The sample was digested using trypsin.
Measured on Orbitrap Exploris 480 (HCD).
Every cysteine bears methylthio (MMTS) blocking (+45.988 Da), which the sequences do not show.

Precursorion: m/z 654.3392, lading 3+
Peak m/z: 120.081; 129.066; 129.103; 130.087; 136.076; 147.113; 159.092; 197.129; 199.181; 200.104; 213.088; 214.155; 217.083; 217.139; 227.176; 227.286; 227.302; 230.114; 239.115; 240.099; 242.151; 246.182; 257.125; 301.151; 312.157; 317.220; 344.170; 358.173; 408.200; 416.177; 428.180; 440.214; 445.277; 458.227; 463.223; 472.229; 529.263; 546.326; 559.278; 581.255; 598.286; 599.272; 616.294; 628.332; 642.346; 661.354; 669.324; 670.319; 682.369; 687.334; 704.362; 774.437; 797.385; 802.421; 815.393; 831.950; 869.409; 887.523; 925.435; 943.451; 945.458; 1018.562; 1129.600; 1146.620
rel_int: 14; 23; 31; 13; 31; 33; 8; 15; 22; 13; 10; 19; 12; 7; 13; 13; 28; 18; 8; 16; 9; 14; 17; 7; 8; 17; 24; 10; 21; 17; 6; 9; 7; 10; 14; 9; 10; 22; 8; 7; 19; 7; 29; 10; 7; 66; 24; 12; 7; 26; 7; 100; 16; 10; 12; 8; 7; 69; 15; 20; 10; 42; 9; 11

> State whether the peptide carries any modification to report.
No, none to report.

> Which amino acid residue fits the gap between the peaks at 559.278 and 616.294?
The match is glycine (G): gap 57.016, residue mass 57.021.

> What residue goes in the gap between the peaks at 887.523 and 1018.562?
The step is 131.039; methionine (M) has residue mass 131.040 and matches it.

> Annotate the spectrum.
* 129.07 = internal GA
* 129.10 = y1-H2O
* 130.09 = y1-NH3
* 147.11 = y1
* 199.18 = internal LL-CO
* 200.10 = internal AQ
* 214.16 = a2
* 217.08 = internal SE
* 227.18 = internal LL
* 230.11 = internal TQ
* 242.15 = b2
* 246.18 = y2
* 257.13 = internal QQ
* 301.15 = internal TQA
* 312.16 = b3-NH3
* 317.22 = y3
* 358.17 = internal TGAQ
* 416.18 = internal DTQA
* 440.21 = b4-H2O
* 445.28 = y4
* 458.23 = b4
* 546.33 = y5
* 559.28 = b5
* 598.29 = b6-H2O
* 599.27 = b6-NH3
* 616.29 = b6
* 661.35 = y6
* 669.32 = b7-H2O
* 687.33 = b7
* 774.44 = y7
* 797.39 = b8-H2O
* 815.39 = b8
* 887.52 = y8
* 925.44 = b9-H2O
* 943.45 = b9
* 1018.56 = y9
* 1129.60 = y10-NH3
* 1146.62 = y10

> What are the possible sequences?
QLSETGAQQMLLDTQAVK (very strong, 99%)

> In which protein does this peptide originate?
Vacuolar protein sorting-associated protein 53 A (VPS53, Q0WQF4), residues 644 to 661; it is shared, with other genes numbering 3.

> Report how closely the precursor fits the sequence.
The m/z should be 654.3385 in theory, so the error is +1.1 ppm.

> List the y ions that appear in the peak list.
y1, y2, y3, y4, y5, y6, y7, y8, y9 and y10.

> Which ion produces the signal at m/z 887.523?
m/z 887.523: y8, the last 8 residues (LLDTQAVK), charge 1+.